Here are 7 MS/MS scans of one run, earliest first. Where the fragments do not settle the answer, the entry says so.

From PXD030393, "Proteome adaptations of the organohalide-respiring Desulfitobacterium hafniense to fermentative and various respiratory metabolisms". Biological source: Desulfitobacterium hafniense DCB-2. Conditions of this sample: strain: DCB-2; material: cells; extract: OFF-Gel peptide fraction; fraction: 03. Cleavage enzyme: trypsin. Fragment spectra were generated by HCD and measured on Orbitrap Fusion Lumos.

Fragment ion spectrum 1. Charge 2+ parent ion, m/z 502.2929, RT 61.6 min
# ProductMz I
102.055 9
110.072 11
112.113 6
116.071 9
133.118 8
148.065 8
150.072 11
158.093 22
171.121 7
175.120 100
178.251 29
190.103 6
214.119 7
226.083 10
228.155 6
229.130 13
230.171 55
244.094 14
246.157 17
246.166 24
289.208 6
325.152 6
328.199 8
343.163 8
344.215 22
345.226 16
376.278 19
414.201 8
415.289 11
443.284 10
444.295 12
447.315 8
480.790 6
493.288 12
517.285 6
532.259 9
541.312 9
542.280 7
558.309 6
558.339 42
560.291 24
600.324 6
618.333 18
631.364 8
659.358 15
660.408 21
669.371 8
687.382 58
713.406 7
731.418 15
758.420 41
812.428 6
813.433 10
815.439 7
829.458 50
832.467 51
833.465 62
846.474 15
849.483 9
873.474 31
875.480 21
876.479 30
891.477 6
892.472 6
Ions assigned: none
Candidate: not identified

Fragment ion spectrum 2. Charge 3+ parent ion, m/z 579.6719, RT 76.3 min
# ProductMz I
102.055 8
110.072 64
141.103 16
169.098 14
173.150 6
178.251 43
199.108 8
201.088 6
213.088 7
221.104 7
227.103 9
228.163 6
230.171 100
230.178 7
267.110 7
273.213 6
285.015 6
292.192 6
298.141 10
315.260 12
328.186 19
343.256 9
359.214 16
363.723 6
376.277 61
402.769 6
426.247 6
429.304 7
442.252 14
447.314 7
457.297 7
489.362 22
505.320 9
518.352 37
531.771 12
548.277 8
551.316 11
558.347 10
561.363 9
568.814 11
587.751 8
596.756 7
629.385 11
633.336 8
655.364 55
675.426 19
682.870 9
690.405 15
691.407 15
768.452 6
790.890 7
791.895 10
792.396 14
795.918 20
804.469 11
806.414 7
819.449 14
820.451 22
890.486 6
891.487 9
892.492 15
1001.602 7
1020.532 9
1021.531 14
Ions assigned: none
Candidate: unknown

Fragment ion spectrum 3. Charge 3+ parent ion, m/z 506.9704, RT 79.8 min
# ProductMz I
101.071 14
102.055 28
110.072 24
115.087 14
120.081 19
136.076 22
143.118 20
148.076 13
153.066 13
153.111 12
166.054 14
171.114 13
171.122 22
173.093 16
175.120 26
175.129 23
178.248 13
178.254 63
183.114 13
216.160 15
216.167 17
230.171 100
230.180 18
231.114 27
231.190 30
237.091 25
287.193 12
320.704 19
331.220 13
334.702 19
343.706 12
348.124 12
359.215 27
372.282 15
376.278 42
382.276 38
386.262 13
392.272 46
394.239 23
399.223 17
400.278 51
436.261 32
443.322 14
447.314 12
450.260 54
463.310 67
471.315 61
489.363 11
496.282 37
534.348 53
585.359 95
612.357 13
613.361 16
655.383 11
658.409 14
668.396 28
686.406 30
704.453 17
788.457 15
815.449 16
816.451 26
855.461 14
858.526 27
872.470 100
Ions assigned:
ion	m/z
y(1) +K[TMT6plex]	376.28
y(2) +L	489.36
b(2) +[TMT6plex]-LQ	471.32
b(4) +SQ	686.41
y(5)-NH3	816.45
b(4)-H2O	668.40
a(2)	443.32
a(4)	658.41
imm(Q)	101.07
imm(E)	102.06
whole tag	230.17
Candidate: [TMT6plex]-LQSQTENLK[TMT6plex] (prob. 0.50); [TMT6plex]-LQSQETNLK[TMT6plex] (prob. 0.05)
The peaks leave doubt about the order of one residue pair.

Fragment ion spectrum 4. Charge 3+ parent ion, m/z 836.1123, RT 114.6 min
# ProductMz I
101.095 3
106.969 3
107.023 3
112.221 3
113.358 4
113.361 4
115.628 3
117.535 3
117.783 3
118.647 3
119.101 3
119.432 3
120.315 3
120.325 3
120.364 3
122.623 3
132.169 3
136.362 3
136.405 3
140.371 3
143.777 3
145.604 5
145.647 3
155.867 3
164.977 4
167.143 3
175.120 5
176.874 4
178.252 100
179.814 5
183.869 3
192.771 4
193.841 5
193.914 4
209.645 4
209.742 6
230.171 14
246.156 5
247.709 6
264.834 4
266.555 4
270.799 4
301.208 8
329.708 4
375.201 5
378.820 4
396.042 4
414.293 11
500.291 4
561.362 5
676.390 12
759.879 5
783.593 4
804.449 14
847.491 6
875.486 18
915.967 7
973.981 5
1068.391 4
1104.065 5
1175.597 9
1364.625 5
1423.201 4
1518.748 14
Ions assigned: none
Candidate: no confident match

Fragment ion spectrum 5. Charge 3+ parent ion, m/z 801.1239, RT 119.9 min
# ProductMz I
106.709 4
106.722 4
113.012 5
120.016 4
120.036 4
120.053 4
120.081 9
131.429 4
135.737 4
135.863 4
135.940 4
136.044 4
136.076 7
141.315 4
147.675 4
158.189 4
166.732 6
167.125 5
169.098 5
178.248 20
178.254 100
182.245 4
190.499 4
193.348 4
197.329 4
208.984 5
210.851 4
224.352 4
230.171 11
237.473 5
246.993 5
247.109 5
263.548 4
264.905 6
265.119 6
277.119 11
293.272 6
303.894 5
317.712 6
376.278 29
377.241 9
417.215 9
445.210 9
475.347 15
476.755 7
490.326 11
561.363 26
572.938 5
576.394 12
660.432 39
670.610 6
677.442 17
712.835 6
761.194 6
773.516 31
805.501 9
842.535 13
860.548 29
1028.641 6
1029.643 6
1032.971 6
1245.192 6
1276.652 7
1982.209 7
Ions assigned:
ion	m/z
y(1) +K[TMT6plex]	376.28
y(2) +V	475.35
y(3) +T	576.39
y(4) +T	677.44
y(5) +Q	805.50
b(1) +[TMT6plex]-F	377.24
b(2) +I	490.33
b(3) +A	561.36
b(4) +V	660.43
b(5) +L	773.52
b(6) +S	860.55
b(8) +PA	1028.64
b(6)-H2O	842.54
int(PA)	169.10
int(FE)	277.12
int(PAFE)	445.21
imm(F)	120.08
imm(Y)	136.08
whole tag	230.17
b(8) iso1	1029.64
Candidate: [TMT6plex]-FIAVLSPAFEYEQTTVK[TMT6plex] (prob. 0.99)
Chemical formula: C108[13C]8H179N21[15N]2O31; Share of listed intensity explained: 48%

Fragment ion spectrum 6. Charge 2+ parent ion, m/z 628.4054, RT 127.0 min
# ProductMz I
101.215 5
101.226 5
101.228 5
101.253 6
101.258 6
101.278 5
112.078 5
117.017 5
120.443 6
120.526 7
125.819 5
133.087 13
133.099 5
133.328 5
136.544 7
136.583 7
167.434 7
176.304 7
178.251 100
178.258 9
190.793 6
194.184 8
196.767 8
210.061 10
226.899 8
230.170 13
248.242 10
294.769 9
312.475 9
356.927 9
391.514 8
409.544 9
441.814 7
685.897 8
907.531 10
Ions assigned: none
Candidate: no reliable match

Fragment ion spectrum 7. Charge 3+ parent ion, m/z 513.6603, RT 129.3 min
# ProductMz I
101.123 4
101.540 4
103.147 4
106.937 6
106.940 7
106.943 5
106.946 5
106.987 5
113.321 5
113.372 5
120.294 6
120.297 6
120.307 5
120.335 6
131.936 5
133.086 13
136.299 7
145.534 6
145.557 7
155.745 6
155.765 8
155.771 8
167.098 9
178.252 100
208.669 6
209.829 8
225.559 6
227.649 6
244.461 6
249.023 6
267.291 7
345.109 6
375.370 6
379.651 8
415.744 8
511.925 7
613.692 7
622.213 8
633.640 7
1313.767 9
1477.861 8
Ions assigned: none
Candidate: unidentified